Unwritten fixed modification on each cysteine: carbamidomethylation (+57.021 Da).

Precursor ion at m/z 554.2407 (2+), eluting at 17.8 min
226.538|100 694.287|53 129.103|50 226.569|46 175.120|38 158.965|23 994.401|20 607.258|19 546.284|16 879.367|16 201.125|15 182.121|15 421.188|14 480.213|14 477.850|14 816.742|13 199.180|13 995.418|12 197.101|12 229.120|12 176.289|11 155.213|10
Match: LDNASADMDR, 99%
Modifications: none
Molecular formula: C42H70N14O19S
Mass error: +0.6 ppm
Intensity explained: 35%
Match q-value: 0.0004
From protein: Cytoskeleton assembly control protein (FOMPIDRAFT_1144834, S8EA64)
Residues: 592-601
Order not fixed by the main ion series: N3-A4, A6-D7, M8-D9
Marked peaks: 694.287: y6 | 175.120: y1 | 994.401: y9 | 607.258: y5 | 879.367: y8 | 201.125: a2 | 421.188: y3 | 229.120: b2

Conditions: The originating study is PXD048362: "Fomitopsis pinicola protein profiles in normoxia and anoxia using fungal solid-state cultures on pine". Species: Fomitopsis pinicola. The protease used was trypsin. Acquisition instrument: Orbitrap Exploris 480.